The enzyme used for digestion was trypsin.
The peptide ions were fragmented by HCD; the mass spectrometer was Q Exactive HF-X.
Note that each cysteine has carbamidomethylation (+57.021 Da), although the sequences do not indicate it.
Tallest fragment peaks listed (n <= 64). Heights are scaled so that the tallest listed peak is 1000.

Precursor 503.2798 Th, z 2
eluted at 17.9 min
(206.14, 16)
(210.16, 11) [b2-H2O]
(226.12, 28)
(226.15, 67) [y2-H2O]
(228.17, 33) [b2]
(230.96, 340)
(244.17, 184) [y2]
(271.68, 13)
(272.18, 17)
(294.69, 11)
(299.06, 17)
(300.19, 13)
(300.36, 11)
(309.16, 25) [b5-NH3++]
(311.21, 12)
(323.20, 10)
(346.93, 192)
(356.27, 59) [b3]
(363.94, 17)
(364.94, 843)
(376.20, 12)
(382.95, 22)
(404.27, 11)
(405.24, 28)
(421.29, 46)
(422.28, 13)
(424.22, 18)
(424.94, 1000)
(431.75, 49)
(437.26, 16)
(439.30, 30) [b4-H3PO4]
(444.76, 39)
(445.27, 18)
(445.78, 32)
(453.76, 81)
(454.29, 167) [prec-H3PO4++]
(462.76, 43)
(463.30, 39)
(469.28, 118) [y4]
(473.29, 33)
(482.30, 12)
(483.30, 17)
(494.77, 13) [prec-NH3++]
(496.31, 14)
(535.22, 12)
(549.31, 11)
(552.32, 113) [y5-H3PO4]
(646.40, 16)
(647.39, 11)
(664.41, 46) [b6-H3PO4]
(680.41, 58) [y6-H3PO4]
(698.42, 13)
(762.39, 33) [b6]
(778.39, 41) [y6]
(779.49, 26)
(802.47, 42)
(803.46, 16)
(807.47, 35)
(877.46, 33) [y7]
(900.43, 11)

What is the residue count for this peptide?
8 residues long.

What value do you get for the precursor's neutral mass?
Subtract 1.00728 from the m/z and multiply the result by 2: 1004.545 Da.

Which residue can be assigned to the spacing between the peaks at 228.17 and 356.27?
The residue matching the gap of 128.10 is lysine (K), residue mass 128.09.

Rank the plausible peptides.
KVKT[Phospho]PQPK - confident

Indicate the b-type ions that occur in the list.
b2, b3 and b6.

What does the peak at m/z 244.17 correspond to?
The ion y2 accounts for m/z 244.17: the last 2 residues (PK), charge 1+.